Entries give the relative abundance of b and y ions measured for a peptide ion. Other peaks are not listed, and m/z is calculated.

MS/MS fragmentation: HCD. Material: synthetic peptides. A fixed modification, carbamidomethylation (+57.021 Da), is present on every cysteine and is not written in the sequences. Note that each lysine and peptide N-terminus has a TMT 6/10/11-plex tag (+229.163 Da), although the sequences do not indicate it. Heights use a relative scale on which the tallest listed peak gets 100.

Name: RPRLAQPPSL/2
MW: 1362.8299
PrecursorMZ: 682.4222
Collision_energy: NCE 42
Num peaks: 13
132.102 2 y1+
219.134 9 y2+
316.187 44 y3+
386.271 22 b1+
412.277 15 b5++
413.239 100 y4+
476.306 17 b6++
524.833 13 b7++
573.359 4 b8++
616.875 5 b9++
823.546 11 b5+
951.605 7 b6+
978.573 28 y9+

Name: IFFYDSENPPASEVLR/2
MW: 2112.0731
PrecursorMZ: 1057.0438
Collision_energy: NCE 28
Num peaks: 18
175.119 26 y1+
288.203 9 y2+
343.254 92 b1+
387.271 20 y3+
490.323 45 b2+
637.391 34 b3+
771.436 11 y7+
800.454 14 b4+
868.489 78 y8+
915.481 100 b5+
982.532 36 y9+
1131.556 27 b7+
1198.606 83 y11+
1245.599 59 b8+
1313.633 25 y12+
1476.697 17 y13+
1623.765 13 y14+
1770.833 11 y15+

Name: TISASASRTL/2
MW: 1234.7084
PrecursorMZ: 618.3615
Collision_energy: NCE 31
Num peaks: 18
132.102 3 y1+
233.150 25 y2+
331.218 45 b1+
389.251 3 y3+
444.302 26 b2+
476.283 3 y4+
502.290 100 b8++
531.334 14 b3+
547.320 5 y5+
552.814 36 b9++
602.371 16 b4+
634.352 11 y6+
689.403 16 b5+
705.389 10 y7+
760.440 15 b6+
792.421 26 y8+
847.472 9 b7+
905.505 22 y9+

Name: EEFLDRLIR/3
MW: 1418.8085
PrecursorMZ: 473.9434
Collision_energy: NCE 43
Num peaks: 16
175.119 77 y1+
279.198 57 y4++
288.203 19 y2+
336.711 3 y5++
359.213 39 b1+
393.253 4 y6++
401.287 30 y3+
466.787 18 y7++
488.255 100 b2+
510.272 32 b6++
531.309 12 y8++
557.388 4 y4+
566.814 4 b7++
635.324 40 b3+
748.408 6 b4+
863.435 10 b5+

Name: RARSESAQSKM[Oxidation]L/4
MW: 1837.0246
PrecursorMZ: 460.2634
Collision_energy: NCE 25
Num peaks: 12
132.102 5 y1+
279.137 16 y2+
362.217 2 y4++
372.542 16 b8+++
401.553 10 b9+++
494.280 8 b7++
520.639 100 b10+++
558.310 13 b8++
569.651 34 b11+++
601.826 5 b9++
636.395 3 y3+
723.427 5 y4+

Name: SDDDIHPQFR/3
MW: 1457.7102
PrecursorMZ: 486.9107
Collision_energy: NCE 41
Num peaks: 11
175.119 12 y1+
274.153 4 y4++
317.202 3 b1+
322.187 6 y2+
342.682 3 y5++
432.229 9 b2+
450.246 10 y3+
547.299 69 y4+
662.283 100 b4+
684.358 5 y5+
775.367 8 b5+

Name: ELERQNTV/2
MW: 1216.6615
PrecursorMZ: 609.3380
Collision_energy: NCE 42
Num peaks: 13
219.134 20 y2+
359.213 63 b1+
379.224 34 b4++
443.253 11 b5++
472.297 70 b2+
500.275 22 b6++
550.799 16 b7++
601.339 100 b3+
617.337 27 y5+
746.379 12 y6+
757.441 24 b4+
859.463 36 y7+
885.499 4 b5+

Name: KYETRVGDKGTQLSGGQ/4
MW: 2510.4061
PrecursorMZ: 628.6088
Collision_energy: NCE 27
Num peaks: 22
147.076 53 y1+
204.098 24 y2+
261.119 17 y3+
294.218 10 b1++
348.151 10 y4+
375.749 4 b2++
379.566 4 b5+++
440.271 26 b3++
461.235 6 y5+
469.938 75 b8+++
589.024 9 b9+++
641.714 11 b11+++
684.400 30 b12+++
704.403 7 b8++
722.095 44 b13+++
751.105 50 b14+++
770.112 66 b15+++
789.120 100 b16+++
816.947 16 y14++
963.000 5 y16++
1104.621 17 y9+
1219.648 4 y10+

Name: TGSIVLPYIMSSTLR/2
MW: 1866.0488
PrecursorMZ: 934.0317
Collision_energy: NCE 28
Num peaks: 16
175.119 25 y1+
288.203 4 y2+
331.218 25 b1+
388.239 12 b2+
475.271 24 b3+
588.355 49 b4+
687.424 63 b5+
694.355 7 y6+
800.508 100 b6+
1060.624 7 b8+
1067.555 67 y9+
1173.708 8 b9+
1180.639 28 y10+
1279.708 22 y11+
1479.824 6 y13+
1536.845 5 y14+

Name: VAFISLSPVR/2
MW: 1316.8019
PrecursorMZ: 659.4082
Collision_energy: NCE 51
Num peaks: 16
175.119 81 y1+
274.187 2 y2+
329.239 71 b1+
371.240 19 y3+
386.240 3 y7++
400.276 95 b2+
458.272 9 y4+
547.344 100 b3+
571.356 5 y5+
658.388 6 y6+
660.428 31 b4+
747.460 24 b5+
771.472 3 y7+
860.544 2 b6+
918.541 2 y8+
989.578 3 y9+

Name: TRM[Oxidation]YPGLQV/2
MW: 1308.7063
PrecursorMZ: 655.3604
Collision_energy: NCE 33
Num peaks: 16
118.086 4 y1+
246.145 32 y2+
331.218 5 b1+
359.229 4 y3+
399.212 8 b4++
416.250 2 y4+
447.739 5 b5++
476.250 11 b6++
513.303 31 y5+
532.792 29 b7++
596.821 100 b8++
634.354 6 b3+
676.366 5 y6+
797.418 6 b4+
951.492 2 b6+
1064.576 9 b7+